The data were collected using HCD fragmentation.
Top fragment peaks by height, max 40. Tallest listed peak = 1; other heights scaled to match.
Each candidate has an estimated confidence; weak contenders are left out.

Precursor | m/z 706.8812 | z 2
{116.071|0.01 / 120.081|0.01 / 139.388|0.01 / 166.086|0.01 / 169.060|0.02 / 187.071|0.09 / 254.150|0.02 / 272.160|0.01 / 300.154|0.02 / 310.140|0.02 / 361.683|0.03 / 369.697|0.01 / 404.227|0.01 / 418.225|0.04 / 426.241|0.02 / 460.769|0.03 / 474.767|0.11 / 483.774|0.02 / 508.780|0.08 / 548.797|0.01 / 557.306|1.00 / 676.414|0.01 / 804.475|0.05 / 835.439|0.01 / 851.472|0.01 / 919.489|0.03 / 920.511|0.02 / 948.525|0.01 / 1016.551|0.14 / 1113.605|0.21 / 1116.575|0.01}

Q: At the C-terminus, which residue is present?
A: It is phenylalanine (F).

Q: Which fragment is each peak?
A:
120.081	imm. F
166.086	y1
169.060	b2-H2O
187.071	b2
272.160	a3
300.154	b3
310.140	int. PPD
508.780	y8++
548.797	y9-NH3++
557.306	y9++
676.414	y5
804.475	y6
1016.551	y8
1113.605	y9
1116.575	b10-H2O

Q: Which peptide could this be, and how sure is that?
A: EGIPPDQQRLIF
Assignment confidence: very high, 99%

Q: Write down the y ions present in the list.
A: y1, y5, y6, y8 and y9.

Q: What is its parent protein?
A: Ubiquitin-ribosomal protein eL40 fusion protein (UBA52, P62987), residues 34 to 45; the same sequence is also encoded elsewhere (other genes: 3).

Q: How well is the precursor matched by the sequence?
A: The mass error is +1.3 ppm, as the calculated m/z is 706.8803.

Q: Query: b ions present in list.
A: b2 and b3.